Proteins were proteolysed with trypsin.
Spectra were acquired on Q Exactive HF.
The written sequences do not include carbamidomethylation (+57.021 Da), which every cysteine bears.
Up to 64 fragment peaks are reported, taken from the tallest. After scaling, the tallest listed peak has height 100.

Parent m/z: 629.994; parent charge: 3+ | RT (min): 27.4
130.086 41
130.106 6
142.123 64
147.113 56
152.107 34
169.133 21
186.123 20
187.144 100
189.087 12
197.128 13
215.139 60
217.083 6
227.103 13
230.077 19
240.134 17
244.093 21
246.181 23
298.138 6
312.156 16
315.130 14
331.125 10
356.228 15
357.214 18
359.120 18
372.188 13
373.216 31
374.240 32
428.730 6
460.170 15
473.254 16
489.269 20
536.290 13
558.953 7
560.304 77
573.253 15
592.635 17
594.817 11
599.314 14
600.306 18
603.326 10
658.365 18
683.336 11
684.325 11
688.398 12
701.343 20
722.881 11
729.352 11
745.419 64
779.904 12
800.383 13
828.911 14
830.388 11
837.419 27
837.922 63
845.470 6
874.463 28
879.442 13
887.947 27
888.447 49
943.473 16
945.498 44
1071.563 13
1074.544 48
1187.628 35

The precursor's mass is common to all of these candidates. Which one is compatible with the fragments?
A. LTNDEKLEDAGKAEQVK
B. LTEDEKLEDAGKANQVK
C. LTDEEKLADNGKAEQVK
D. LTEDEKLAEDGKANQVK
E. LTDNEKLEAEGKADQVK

Result: E, LTDNEKLEAEGKADQVK. Matched b and y ions: 15 for A, 6 for B, 7 for C, 6 for D and 22 for E.

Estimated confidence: 0.99
Explained peaks: y1-NH3 = 130.086; y1 = 147.113; int. GK = 186.123; a2 = 187.144; int. TD-CO = 189.087; b2-H2O = 197.128; b2 = 215.139; int. TD = 217.083; int. DN = 230.077; int. NE = 244.093; y2 = 246.181; b3-H2O = 312.156; int. ADQ = 315.130; int. TDN = 331.125; y3-H2O = 356.228; y3-NH3 = 357.214; int. DNE = 359.120; int. NEK = 372.188; y7++ = 373.216; y3 = 374.240; y8-H2O++ = 428.730; int. TDNE = 460.170; y9++ = 473.254; y4 = 489.269; y5 = 560.304; b5 = 573.253; y12++ = 658.365; b6-H2O = 683.336; b6-NH3 = 684.325; y6 = 688.398; b6 = 701.343; y13++ = 722.881; y7 = 745.419; y14++ = 779.904; y15-NH3++ = 828.911; y15++ = 837.419; y8 = 874.463; y16++ = 887.947; y16++ M+1 = 888.447; b8 = 943.473; y9 = 945.498; y10 = 1074.544; y11 = 1187.628